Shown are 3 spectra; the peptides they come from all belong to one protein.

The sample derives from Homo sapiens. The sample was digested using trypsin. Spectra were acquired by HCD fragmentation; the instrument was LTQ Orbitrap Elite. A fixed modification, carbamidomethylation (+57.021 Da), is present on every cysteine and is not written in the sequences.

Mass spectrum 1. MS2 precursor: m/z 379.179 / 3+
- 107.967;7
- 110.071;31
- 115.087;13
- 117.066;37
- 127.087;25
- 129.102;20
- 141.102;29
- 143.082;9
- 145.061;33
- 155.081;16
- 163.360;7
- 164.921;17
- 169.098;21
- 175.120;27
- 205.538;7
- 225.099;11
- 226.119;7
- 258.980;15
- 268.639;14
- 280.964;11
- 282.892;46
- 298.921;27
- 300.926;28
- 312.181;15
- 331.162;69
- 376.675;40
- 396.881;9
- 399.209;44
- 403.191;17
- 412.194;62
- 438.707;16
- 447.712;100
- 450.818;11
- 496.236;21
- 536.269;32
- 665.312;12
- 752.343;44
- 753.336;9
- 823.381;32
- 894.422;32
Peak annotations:
immonium H	110.07
internal-AA-CO	115.09
a2	117.07
internal-GP-CO	127.09
internal-PA-CO	141.10
internal-AA	143.08
b2	145.06
internal-GP	155.08
internal-PA	169.10
y1	175.12
internal-HS	225.10
internal-GPA	226.12
y4(2+)	268.64
y2	312.18
y9(3+)	331.16
y6(2+)	376.68
y3	399.21
y7-H2O(2+)	403.19
y7(2+)	412.19
y8-H2O(2+)	438.71
y8(2+)	447.71
y9(2+)	496.24
y4	536.27
y5	665.31
y6	752.34
y7	823.38
y8	894.42
Best match: SGPAASEHSHR (very strong, 99%)

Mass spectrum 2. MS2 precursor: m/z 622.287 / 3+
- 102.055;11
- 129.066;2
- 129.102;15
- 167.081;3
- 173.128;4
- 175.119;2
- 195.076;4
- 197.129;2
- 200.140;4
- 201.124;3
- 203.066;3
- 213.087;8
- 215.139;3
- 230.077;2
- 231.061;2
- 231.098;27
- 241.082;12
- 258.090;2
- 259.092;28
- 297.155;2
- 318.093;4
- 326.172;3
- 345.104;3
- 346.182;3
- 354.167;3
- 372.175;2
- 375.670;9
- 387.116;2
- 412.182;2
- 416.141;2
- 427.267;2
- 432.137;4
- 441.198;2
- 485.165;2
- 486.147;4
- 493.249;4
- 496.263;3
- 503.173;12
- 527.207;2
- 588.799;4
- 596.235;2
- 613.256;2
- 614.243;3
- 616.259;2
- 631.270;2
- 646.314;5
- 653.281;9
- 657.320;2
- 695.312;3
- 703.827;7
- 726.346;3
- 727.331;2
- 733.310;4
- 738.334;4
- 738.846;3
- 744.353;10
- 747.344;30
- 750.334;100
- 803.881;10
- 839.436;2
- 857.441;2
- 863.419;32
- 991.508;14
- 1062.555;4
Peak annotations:
a1	102.06
internal-IS-CO	173.13
y1	175.12
internal-AK	200.14
internal-IS	201.12
internal-SD	203.07
internal-DN	230.08
internal-DD	231.06
a2	231.10
b2-H2O	241.08
internal-PC	258.09
b2	259.09
internal-SDD	318.09
internal-DDN	345.10
y3	346.18
b3-H2O	354.17
b3	372.18
y6(2+)	375.67
internal-DDNA	416.14
internal-NAKL	427.27
internal-SDDN	432.14
b4-H2O	441.20
y4	493.25
y8(2+)	496.26
y10(2+)	588.80
y11(2+)	646.31
y5	653.28
y12-NH3(2+)	695.31
y12(2+)	703.83
y6-NH3	733.31
y13-H2O(2+)	738.33
y13(2+)	747.34
y6	750.33
y14(2+)	803.88
y7	863.42
y8	991.51
y9	1062.56
Best match: EEISDDNAKLPCFNGR (very strong, 99%)

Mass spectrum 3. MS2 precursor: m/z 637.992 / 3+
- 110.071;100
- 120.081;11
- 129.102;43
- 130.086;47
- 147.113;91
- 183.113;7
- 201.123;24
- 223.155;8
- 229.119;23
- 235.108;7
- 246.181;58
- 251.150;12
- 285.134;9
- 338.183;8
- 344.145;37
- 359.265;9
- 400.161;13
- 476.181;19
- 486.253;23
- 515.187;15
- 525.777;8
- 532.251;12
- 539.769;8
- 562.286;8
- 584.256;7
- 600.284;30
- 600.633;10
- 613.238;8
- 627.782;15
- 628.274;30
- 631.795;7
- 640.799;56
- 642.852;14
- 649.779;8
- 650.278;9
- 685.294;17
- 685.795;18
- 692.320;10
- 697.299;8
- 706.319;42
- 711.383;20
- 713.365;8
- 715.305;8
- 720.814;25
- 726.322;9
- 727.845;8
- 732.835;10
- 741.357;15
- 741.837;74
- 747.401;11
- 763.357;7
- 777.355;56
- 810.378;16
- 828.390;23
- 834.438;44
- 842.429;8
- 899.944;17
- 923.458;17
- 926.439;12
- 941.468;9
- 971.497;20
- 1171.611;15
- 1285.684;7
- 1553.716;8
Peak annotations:
immonium H	110.07
immonium F	120.08
y1-H2O	129.10
y1-NH3	130.09
y1	147.11
a2	201.12
internal-HL-CO	223.16
b2	229.12
y2	246.18
internal-HL	251.15
internal-FH	285.13
internal-HLS	338.18
b3	344.15
y3	359.27
internal-DFH	400.16
y9(2+)	486.25
internal-DDFH	515.19
b9(2+)	539.77
b5	628.27
b11-H2O(2+)	631.80
b11(2+)	640.80
y12(2+)	642.85
b12(2+)	706.32
y13(2+)	711.38
a6	713.37
b13-H2O(2+)	732.84
b6	741.36
b13(2+)	741.84
y7	747.40
b14(2+)	777.36
b7-H2O	810.38
b7	828.39
y8	834.44
y15(2+)	842.43
y16(2+)	899.94
b8-H2O	923.46
b8	941.47
y9	971.50
y11	1171.61
b14	1553.72
Best match: LDDFHLSIHSDMAAIVK (very strong, 99%)

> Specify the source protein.
Segment polarity protein dishevelled homolog DVL-3 (DVL3, Q92997).

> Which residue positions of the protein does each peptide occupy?
EEISDDNAKLPCFNGR (58-73), LDDFHLSIHSDMAAIVK (401-417), SGPAASEHSHR (625-635).

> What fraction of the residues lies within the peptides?
6% (44 of 716 residues).